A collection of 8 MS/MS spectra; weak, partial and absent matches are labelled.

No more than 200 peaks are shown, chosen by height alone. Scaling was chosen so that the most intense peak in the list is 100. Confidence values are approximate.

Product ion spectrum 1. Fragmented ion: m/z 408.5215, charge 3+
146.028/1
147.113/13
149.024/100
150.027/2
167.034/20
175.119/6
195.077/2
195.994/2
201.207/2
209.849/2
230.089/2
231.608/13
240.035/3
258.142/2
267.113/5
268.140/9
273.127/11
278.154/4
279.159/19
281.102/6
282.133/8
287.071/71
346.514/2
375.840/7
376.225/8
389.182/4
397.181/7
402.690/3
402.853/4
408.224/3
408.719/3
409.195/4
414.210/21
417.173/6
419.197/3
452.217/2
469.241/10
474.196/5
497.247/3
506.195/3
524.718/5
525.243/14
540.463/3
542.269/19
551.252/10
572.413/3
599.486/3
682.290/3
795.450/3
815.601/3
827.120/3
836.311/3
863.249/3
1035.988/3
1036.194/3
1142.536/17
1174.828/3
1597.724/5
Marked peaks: 147.11 = y1 | 268.14 = b2-NH3 | 278.15 = y2 | 389.18 = y3-NH3 | 397.18 = b3-NH3 | 414.21 = b3 | 525.24 = b4-NH3 | 542.27 = b4 | 682.29 = y5
Ranking: {"QREQM[Oxidation]EQMK": 0.75, "QREQMEQM[Oxidation]K": 0.25}
Protein: Protein FAM50A (Fam50a, Q9WV03)

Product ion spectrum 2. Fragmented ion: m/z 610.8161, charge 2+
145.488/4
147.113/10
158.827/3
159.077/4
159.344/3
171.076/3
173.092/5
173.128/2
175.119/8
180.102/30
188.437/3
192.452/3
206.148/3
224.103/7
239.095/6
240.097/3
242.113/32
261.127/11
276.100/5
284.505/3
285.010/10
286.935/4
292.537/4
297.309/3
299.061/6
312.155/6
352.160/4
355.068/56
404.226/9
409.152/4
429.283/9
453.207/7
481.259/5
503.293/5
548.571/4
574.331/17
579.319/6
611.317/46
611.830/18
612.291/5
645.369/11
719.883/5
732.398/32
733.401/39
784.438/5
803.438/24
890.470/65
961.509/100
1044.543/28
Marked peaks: 159.08 = b2 | 173.09 = internal-TA | 175.12 = y1 | 242.11 = b3-H2O | 404.23 = y4 | 481.26 = y11 2+ | 503.29 = y5 | 574.33 = y6 | 645.37 = y7 | 732.40 = y8 | 803.44 = y9 | 890.47 = y10 | 961.51 = y11 | 1044.54 = y12-H2O
Ranking: {"ASTASASAAVSAAR": 0.90}
Mods: none; Formula: C48H85N17O20; Calculated mass: 1219.6157 Da; Share of listed intensity explained: 50%; Bonds covered: 10 of 13; Residues whose order the peaks leave open: A1-S2, S11-A13

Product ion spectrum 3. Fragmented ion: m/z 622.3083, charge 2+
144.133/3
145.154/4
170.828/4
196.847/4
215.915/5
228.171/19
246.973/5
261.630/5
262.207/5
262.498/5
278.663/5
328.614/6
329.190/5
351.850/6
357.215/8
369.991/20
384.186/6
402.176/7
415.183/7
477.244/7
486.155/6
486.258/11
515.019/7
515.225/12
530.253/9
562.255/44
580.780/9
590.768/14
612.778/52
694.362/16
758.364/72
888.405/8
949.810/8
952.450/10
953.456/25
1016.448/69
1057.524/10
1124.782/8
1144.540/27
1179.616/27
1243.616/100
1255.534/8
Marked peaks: 228.17 = b2 | 357.22 = b3 | 486.26 = b4 | 694.36 = y6-CH4SO | 758.36 = y6 | 952.45 = y8-CH4SO | 1016.45 = y8 | 1144.54 = y9 | 1243.62 = precursor
Ranking: {"VKEEPQM[Oxidation]NPR": 0.90}
Mods: oxidation on M7; Formula: C51H86N16O18S; Calculated mass: 1242.6027 Da; Share of listed intensity explained: 48%; Bonds covered: 4 of 9; Protein: Box C/D snoRNA protein 1 (Znhit6, Q3UFB2); Residues whose order the peaks leave open: P5-R10

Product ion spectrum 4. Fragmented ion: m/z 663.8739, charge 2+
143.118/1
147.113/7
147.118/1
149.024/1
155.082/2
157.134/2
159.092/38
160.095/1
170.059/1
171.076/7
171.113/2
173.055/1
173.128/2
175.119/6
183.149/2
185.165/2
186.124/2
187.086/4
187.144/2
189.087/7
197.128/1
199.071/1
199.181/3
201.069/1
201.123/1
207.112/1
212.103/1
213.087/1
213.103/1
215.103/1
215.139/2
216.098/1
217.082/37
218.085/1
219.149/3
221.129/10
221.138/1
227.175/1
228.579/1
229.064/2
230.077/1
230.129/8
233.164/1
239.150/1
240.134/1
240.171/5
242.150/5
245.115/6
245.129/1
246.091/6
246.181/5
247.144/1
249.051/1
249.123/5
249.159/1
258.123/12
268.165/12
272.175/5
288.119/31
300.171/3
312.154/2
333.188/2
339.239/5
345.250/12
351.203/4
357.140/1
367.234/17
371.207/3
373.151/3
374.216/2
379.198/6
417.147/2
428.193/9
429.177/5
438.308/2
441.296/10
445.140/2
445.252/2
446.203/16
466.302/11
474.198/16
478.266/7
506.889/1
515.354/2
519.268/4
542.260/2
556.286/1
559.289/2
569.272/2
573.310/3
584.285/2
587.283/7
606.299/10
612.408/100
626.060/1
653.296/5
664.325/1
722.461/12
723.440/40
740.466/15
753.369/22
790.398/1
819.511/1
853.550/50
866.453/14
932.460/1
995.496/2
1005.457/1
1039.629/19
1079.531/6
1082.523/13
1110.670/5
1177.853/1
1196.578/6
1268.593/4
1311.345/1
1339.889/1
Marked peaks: 143.12 = internal-GI-CO | 147.11 = y1 | 155.08 = internal-PG | 159.09 = immonium W | 160.10 = immonium W isotope | 171.11 = internal-GI | 189.09 = a2 | 199.07 = b2-H2O | 217.08 = b2 | 218.09 = b2 isotope | 230.13 = internal-AW-CO | 242.15 = internal-LQ | 246.18 = y2 | 258.12 = internal-AW | 268.17 = internal-PGI | 272.18 = internal-WL-CO | 288.12 = b3 | 300.17 = internal-WL | 345.25 = y3 | 367.23 = internal-PGIV | 371.21 = internal-AWL | 373.15 = internal-DAW | 446.20 = a4 | 466.30 = internal-PGIVV | 474.20 = b4 | 515.35 = y5 | 559.29 = a5 | 569.27 = b5-H2O | 587.28 = b5 | 612.41 = y6 | 723.44 = y7-NH3 | 740.47 = y7 | 853.55 = y8 | 1039.63 = y9 | 1110.67 = y10
Ranking: {"TDAWLQPGIVVK": 0.99}
Mods: none; Formula: C62H99N15O17; Calculated mass: 1325.7343 Da; Share of listed intensity explained: 65%; Bonds covered: 9 of 11; Protein: DNA/RNA-binding protein KIN17 (Kin, Q8K339); Residues whose order the peaks leave open: T1-D2, G8-I9

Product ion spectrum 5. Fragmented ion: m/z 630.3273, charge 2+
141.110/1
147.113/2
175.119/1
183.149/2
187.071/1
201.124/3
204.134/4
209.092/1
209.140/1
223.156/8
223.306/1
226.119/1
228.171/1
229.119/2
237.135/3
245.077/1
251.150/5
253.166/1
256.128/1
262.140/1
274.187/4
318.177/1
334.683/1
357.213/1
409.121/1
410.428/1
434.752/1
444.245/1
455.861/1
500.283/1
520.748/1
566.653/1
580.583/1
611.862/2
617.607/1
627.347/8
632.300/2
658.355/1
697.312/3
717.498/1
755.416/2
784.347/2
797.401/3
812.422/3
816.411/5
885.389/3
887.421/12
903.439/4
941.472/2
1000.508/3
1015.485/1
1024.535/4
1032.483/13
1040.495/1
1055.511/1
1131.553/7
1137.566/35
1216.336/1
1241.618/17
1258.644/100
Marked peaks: 147.11 = y1 | 228.17 = b2 | 262.14 = y2 | 357.21 = b3 | 444.25 = b4 | 816.41 = y7 | 903.44 = y8 | 1032.48 = y9 | 1131.55 = y10
Ranking: {"KVESPETNIDK": 0.90}
Mods: none; Formula: C53H90N14O21; Calculated mass: 1258.6405 Da; Share of listed intensity explained: 12%; Bonds covered: 6 of 10; Protein: Zinc finger CCCH domain-containing protein 11A (Zc3h11a, Q6NZF1); Residues whose order the peaks leave open: P5-I9

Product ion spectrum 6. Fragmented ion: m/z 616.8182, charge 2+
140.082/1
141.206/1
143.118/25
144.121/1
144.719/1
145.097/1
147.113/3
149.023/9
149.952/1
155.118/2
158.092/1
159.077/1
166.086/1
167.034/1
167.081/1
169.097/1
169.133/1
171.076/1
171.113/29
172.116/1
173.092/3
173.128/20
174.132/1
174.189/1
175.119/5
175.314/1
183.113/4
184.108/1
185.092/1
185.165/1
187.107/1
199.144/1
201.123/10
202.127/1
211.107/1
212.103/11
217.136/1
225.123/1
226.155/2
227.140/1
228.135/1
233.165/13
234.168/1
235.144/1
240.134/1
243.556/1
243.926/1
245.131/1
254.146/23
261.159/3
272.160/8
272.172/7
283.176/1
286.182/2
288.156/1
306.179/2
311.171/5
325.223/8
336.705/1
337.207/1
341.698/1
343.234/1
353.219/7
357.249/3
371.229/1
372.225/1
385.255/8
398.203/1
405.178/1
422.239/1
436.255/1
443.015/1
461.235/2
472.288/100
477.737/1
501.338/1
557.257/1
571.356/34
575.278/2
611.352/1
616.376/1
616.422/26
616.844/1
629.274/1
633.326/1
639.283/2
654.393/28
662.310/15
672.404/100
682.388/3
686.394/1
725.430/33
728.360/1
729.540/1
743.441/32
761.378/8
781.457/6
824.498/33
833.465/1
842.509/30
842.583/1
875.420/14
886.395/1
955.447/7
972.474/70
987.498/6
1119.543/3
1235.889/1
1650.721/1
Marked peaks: 147.11 = y1 | 233.17 = a2 | 234.17 = a2 isotope | 261.16 = b2 | 461.24 = y4 | 477.74 = y9-H2O 2+ | 575.28 = y5 | 662.31 = y6 | 761.38 = y7 | 875.42 = y8 | 955.45 = y9-NH3 | 972.47 = y9 | 1119.54 = y10
Ranking: {"LFPNVSNGQEK": 0.99}
Mods: none; Formula: C54H85N15O18; Calculated mass: 1231.6197 Da; Share of listed intensity explained: 17%; Bonds covered: 8 of 10; Protein: Glutamate rich 1 (Erich1, E9PY43); Residues whose order the peaks leave open: G8-E10

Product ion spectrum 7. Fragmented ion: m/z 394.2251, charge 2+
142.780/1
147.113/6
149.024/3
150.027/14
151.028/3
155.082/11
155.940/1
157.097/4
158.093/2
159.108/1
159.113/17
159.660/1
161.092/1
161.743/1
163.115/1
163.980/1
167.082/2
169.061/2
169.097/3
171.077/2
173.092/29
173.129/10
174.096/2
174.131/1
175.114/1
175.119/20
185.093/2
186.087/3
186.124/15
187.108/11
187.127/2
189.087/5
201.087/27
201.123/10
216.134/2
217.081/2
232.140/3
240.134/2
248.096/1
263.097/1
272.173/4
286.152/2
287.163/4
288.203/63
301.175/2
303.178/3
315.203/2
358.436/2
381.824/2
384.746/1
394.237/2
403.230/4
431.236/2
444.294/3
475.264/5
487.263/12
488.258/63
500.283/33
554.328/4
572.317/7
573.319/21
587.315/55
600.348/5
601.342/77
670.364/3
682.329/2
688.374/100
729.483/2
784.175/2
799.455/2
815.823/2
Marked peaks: 158.09 = y1-NH3 | 159.11 = a2 | 169.10 = b2-H2O | 173.13 = internal-SL-CO | 174.13 = internal-SL-CO isotope | 175.12 = y1 | 186.09 = internal-GQ | 187.11 = b2 | 201.12 = internal-SL | 286.15 = y2-NH3 | 301.18 = y5 2+ | 303.18 = y2 | 431.24 = y3 | 488.26 = y4 | 601.34 = y5 | 670.36 = y6-H2O | 688.37 = y6
Ranking: {"VSLGQQR": 0.99}
Mods: none; Formula: C32H58N12O11; Calculated mass: 786.4348 Da; Share of listed intensity explained: 46%; Bonds covered: 6 of 6; Protein: Methenyltetrahydrofolate synthase domain-containing protein (Mthfsd, Q3URQ7); Residues whose order the peaks leave open: none

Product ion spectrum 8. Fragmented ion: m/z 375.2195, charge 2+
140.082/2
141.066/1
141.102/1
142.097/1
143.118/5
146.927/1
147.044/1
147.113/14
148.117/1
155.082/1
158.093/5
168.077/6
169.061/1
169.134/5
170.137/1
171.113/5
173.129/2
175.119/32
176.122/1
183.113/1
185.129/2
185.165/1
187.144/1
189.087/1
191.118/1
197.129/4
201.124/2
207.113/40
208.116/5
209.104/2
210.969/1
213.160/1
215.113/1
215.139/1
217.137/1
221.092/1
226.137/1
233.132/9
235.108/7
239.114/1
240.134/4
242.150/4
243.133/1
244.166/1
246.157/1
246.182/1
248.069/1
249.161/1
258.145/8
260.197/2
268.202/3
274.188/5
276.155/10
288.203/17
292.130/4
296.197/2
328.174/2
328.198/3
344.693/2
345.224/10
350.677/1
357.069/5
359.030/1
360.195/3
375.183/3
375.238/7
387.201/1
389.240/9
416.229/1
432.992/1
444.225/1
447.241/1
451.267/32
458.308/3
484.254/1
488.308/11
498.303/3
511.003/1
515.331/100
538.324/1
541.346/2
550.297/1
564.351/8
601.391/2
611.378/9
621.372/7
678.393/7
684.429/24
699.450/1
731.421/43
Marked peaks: 143.12 = internal-GI-CO | 158.09 = y1-NH3 | 171.11 = internal-GI | 175.12 = y1 | 176.12 = y1 isotope | 185.13 = internal-IA | 207.11 = a2 | 208.12 = a2 isotope | 221.09 = internal-YG | 235.11 = b2 | 242.15 = internal-GIA | 274.19 = y2 | 292.13 = b3 | 328.20 = y3-NH3 | 345.22 = y3 | 387.20 = b4-H2O | 458.31 = y4 | 498.30 = y5-NH3 | 515.33 = y5 | 678.39 = y6
Ranking: {"AYGIAVR": 0.99}
Mods: none; Formula: C34H56N10O9; Calculated mass: 748.4232 Da; Share of listed intensity explained: 45%; Bonds covered: 6 of 6; Protein: F-box only protein 10 (Fbxo10, Q7TQF2); Residues whose order the peaks leave open: none

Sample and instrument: Organism of origin: Mus musculus. Enzyme: trypsin. Instrument = Q Exactive HF. Fragment peaks have been charge-reduced to 1+ wherever their charge could be determined.